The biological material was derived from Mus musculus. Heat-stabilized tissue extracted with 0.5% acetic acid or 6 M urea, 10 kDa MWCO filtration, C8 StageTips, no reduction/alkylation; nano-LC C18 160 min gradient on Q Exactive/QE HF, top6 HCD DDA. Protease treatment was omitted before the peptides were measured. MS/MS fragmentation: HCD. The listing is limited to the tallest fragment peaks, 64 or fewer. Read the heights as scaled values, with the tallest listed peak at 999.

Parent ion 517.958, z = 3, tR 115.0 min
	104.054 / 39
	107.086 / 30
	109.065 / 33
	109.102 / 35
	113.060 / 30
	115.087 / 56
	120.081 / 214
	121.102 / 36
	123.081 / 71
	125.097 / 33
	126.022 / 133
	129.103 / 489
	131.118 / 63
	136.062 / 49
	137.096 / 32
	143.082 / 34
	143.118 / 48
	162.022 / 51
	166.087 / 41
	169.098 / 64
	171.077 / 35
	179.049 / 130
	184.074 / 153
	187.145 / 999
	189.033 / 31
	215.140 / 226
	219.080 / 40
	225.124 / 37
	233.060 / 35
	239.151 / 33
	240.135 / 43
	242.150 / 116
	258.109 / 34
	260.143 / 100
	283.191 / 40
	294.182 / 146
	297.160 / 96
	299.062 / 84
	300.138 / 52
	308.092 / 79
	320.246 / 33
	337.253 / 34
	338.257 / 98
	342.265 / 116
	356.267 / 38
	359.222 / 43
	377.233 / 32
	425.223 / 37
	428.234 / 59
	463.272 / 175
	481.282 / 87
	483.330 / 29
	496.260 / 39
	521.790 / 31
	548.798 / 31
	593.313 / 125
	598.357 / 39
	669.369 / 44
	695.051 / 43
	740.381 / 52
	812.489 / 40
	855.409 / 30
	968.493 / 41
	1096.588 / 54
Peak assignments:
m/z 166.087: y(1) +F
m/z 294.182: y(2) +K
m/z 425.223: y(3) +M
m/z 496.260: y(4) +A
m/z 593.313: y(5) +P
m/z 297.160: y(5)^2+
m/z 740.381: y(6) +F
m/z 855.409: y(7) +D
m/z 968.493: y(8) +L
m/z 1096.588: y(9) +K
m/z 548.798: y(9)^2+
m/z 669.369: y(11)^2+ +LQ
m/z 215.140: b(2) +TL
m/z 812.489: b(7)
m/z 187.145: a(2)
m/z 169.098: int(PA)
m/z 242.150: int(LQ)
m/z 260.143: int(MK)
m/z 300.138: int(PAM)
m/z 428.234: int(PAMK)
m/z 483.330: int(LLQK)
m/z 104.054: imm. M
m/z 120.081: imm. F
Match: TLLQKLDFPAMKF (confidence 99%)
Mods: none | Cleavages seen: 10 of 12 | Source protein: Lactoylglutathione lyase (Glo1, Q9CPU0) | Protein positions: 56-68 | Precursor neutral mass: 1550.852 Da | Residues the ladder does not order: T1-L2, L3-Q4